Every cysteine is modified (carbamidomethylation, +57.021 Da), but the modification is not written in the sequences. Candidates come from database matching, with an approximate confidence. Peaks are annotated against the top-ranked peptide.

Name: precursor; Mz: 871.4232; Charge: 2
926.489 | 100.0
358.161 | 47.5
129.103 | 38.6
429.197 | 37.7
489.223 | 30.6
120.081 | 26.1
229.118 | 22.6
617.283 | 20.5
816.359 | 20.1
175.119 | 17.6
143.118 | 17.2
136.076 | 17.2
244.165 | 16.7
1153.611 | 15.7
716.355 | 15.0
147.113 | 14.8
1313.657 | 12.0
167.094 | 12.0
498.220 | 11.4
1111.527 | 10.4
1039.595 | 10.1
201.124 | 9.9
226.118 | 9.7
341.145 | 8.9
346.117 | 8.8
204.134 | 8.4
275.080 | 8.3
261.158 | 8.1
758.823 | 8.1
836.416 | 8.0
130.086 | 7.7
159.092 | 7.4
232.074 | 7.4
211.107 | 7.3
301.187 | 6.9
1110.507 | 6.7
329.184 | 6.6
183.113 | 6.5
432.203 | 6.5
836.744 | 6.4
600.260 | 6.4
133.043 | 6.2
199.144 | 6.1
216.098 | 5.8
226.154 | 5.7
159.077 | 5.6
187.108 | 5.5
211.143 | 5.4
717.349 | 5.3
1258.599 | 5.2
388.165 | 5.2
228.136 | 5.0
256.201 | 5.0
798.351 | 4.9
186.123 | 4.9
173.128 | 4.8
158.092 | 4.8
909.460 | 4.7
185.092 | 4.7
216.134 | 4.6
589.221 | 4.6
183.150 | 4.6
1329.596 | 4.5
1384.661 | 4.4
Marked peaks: 175.12 y1 +R, 432.20 y3 +PC, 489.22 y4 +G, 617.28 y5 +Q, 716.36 y6 +V, 926.49 y8 +PI, 1153.61 y10 +NL, 1313.66 y11 +C, 229.12 b2 +[Formyl]-TV, 358.16 b3 +E, 429.20 b4 +A, 589.22 b5 +C, 816.36 b7 +NL, 158.09 y1-NH3, 600.26 y5-NH3, 909.46 y8-NH3, 211.11 b2-H2O, 798.35 b7-H2O, 201.12 a2, 183.15 int LP-CO, 211.14 int LP, 228.14 int NL, 232.07 int AC, 275.08 int CN, 346.12 int ACN, 388.17 int CNL, 133.04 C(cam) immonium
Possible identities:
#1 [Formyl]-TVEACNLPIVQGPCR, probability 0.90
Modifications: formylation on the N-terminus; Theoretical neutral mass: 1740.8287 Da; Error: +1.8 ppm; Explained intensity: 56%; Bonds covered: 10 of 14; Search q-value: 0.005

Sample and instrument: Cleavage enzyme: trypsin. Fragment spectra were generated by HCD and measured on Q Exactive HF.